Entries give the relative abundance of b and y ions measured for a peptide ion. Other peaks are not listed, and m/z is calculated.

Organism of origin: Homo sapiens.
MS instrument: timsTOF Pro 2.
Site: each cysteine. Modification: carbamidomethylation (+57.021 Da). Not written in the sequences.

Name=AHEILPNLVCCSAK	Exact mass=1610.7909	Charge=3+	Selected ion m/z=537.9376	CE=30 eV
Product m/z | Intensity | assignment
--- | --- | ---
625.243 | 100 | y5
564.314 | 68 | b5
724.312 | 57 | y6
661.367 | 54 | b6
775.410 | 52 | b7
465.213 | 39 | y4
451.230 | 34 | b4
444.751 | 32 | b8 2+
338.146 | 32 | b3
419.202 | 32 | y7 2+
494.285 | 30 | b9 2+
637.833 | 29 | y11 2+
218.150 | 27 | y2
388.208 | 27 | b7 2+
524.749 | 27 | y9 2+
888.494 | 27 | b8
331.187 | 26 | b6 2+
305.182 | 22 | y3
951.439 | 18 | y8
837.396 | 17 | y7
1048.491 | 7 | y9
//

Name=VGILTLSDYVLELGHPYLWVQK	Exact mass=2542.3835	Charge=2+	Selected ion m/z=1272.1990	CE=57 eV
Product m/z | Intensity | assignment
--- | --- | ---
1070.578 | 100 | y8
270.181 | 99 | b3
684.429 | 88 | b7
560.319 | 86 | y4
374.240 | 79 | y3
933.519 | 75 | y7
484.313 | 65 | b5
673.403 | 53 | y5
962.519 | 53 | b9
799.456 | 50 | b8
1174.672 | 45 | b11
1369.726 | 26 | y11
1482.810 | 9 | y12
//

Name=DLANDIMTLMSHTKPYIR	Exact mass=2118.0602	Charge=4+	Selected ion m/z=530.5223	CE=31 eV
Product m/z | Intensity | assignment
--- | --- | ---
914.521 | 100 | y7
673.866 | 97 | y11 2+
676.414 | 89 | y5
566.800 | 82 | y9 2+
501.280 | 75 | y8 2+
795.928 | 71 | y13 2+
548.319 | 68 | y4
529.225 | 67 | b5
777.462 | 61 | y6
739.386 | 60 | y12 2+
457.764 | 58 | y7 2+
414.198 | 57 | b4
642.309 | 55 | b6
853.442 | 54 | y14 2+
623.342 | 48 | y10 2+
288.203 | 47 | y2
1132.593 | 45 | y9
1001.553 | 42 | y8
300.155 | 41 | b3
451.266 | 6 | y3
//

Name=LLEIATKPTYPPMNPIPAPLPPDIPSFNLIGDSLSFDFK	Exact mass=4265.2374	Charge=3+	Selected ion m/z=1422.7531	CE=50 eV
Product m/z | Intensity | assignment
--- | --- | ---
785.421 | 100 | b14 2+
1128.129 | 79 | b21 2+
890.489 | 68 | b16 2+
1055.031 | 65 | y19 2+
1079.603 | 65 | b20 2+
1130.646 | 56 | b10
662.879 | 50 | b12 2+
769.482 | 48 | b7
1569.834 | 44 | b14
1160.099 | 38 | y21 2+
356.218 | 36 | b3
967.582 | 33 | b9
641.387 | 30 | b6
1244.144 | 28 | y23 2+
1569.851 | 27 | b29 2+
//

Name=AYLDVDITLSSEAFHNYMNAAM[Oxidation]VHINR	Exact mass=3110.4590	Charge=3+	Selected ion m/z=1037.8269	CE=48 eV
Product m/z | Intensity | assignment
--- | --- | ---
1111.017 | 100 | y19 2+
1275.597 | 91 | y22 2+
562.287 | 89 | b5
463.219 | 79 | b4
1325.131 | 71 | y23 2+
1382.645 | 71 | y24 2+
1335.630 | 61 | y11
790.398 | 61 | b7
638.373 | 53 | y5
1041.526 | 51 | y9
856.446 | 49 | y7
1054.475 | 48 | y18 2+
677.314 | 46 | b6
1439.187 | 46 | y25 2+
927.483 | 46 | y8
1161.541 | 43 | y20 2+
539.305 | 42 | y4
1218.083 | 42 | y21 2+
891.446 | 39 | b8
1449.673 | 27 | y12
//

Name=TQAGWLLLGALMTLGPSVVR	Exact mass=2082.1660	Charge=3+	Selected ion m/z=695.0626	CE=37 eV
Product m/z | Intensity | assignment
--- | --- | ---
614.362 | 100 | y6
727.446 | 81 | y7
1011.562 | 78 | b10
657.336 | 62 | b6
1124.646 | 43 | b11
959.534 | 43 | y9
770.420 | 42 | b7
557.341 | 41 | y5
770.468 | 39 | y15 2+
883.504 | 36 | b8
657.384 | 34 | y13 2+
1200.677 | 34 | y12
940.525 | 28 | b9
828.494 | 12 | y8
//

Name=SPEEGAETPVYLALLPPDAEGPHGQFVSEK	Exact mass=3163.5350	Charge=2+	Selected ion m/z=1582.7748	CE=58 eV
Product m/z | Intensity | assignment
--- | --- | ---
801.326 | 100 | b8
997.447 | 49 | b10
898.379 | 33 | b9
1085.537 | 32 | y10
1667.853 | 20 | b16
1273.595 | 20 | b12
1594.750 | 14 | y15
//

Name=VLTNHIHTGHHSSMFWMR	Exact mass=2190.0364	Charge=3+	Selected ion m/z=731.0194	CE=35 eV
Product m/z | Intensity | assignment
--- | --- | ---
314.207 | 100 | b3
639.307 | 97 | y4
555.794 | 94 | b10 2+
857.380 | 88 | y6
757.332 | 83 | y12 2+
541.239 | 80 | y8 2+
944.412 | 75 | y7
882.404 | 68 | y14 2+
989.949 | 66 | y16 2+
770.348 | 56 | y5
776.875 | 55 | b14 2+
565.309 | 54 | b5
624.323 | 53 | b11 2+
688.803 | 50 | y11 2+
1376.599 | 44 | y11
678.393 | 38 | b6
813.874 | 38 | y13 2+
1046.491 | 37 | y17 2+
1110.580 | 37 | b10
939.425 | 31 | y15 2+
667.839 | 29 | b12 2+
1081.471 | 16 | y8
815.452 | 15 | b7
//

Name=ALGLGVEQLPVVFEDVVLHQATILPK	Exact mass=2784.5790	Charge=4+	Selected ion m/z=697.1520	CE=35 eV
Product m/z | Intensity | assignment
--- | --- | ---
1020.620 | 100 | y9
357.250 | 95 | y3
511.324 | 90 | b6
640.366 | 89 | b7
355.234 | 87 | b4
805.451 | 87 | y14 2+
854.985 | 84 | y15 2+
1119.688 | 82 | y10
642.419 | 78 | y6
953.046 | 78 | y17 2+
768.425 | 76 | b8
731.917 | 73 | y13 2+
770.477 | 73 | y7
881.509 | 73 | b9
904.519 | 72 | y16 2+
1073.617 | 72 | y19 2+
1077.630 | 53 | b11
907.536 | 46 | y8
1333.784 | 43 | y12
//

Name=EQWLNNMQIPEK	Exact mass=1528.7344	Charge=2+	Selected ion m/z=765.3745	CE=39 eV
Product m/z | Intensity | assignment
--- | --- | ---
373.208 | 100 | y3
973.477 | 99 | y8
258.108 | 52 | b2
671.315 | 47 | b5
486.292 | 45 | y4
444.188 | 44 | b3
859.434 | 42 | y7
916.398 | 39 | b7
1086.561 | 38 | y9
276.155 | 36 | y2
557.272 | 34 | b4
745.391 | 34 | y6
785.358 | 27 | b6
614.351 | 27 | y5
1157.541 | 22 | b9
1044.457 | 19 | b8
1272.641 | 13 | y10
//